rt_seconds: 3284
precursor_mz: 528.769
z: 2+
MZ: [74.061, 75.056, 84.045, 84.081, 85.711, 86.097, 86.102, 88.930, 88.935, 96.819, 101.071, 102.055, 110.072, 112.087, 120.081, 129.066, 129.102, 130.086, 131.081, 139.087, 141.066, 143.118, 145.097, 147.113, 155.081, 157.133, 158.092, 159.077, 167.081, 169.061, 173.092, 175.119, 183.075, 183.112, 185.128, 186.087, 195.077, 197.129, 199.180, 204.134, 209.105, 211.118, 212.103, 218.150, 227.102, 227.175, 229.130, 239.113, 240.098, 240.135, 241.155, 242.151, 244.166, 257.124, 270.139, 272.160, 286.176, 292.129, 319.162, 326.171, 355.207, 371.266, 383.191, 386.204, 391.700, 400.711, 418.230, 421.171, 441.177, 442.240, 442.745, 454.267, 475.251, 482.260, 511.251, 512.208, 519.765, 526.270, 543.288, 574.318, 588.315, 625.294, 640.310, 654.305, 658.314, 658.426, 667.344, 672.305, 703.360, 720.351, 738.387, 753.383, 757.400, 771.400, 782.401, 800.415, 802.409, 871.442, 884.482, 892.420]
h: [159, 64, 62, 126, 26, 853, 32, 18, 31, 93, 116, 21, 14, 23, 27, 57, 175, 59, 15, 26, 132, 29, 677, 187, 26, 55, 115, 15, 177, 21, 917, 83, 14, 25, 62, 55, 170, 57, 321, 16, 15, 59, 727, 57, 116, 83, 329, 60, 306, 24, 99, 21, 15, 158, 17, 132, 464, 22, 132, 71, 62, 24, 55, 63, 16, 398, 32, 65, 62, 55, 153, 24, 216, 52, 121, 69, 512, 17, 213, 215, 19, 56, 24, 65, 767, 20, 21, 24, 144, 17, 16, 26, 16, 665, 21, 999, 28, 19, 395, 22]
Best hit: (+57.02)-QAPEVGVGDK, probability 80%
Ion assignments: 147.113 y1; 319.162 y3; 418.230 y4; 475.251 y5; 574.318 y6; 703.360 y7; 800.415 y8; 400.711 y8^2+; 186.087 b1; 257.124 b2; 129.102 y1-H2O; 130.086 y1-NH3; 782.401 y8-H2O; 239.113 b2-H2O; 240.098 b2-NH3; 892.420 b9-H2O; 158.092 a1; 229.130 a2; 519.765 precursor-H2O^2+; 326.171 PEV internal; 383.191 PEVG internal; 482.260 PEVGV internal; 84.045 E-H2O immonium; 84.081 K-NH3 immonium; 101.071 Q immonium; 102.055 E immonium

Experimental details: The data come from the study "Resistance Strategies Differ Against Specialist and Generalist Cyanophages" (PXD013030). Sample conditions: organism: Synechococcus; treatment: uninfected. The proteins had been digested by trypsin. Tandem mass spectra were obtained on Q Exactive by means of HCD fragmentation.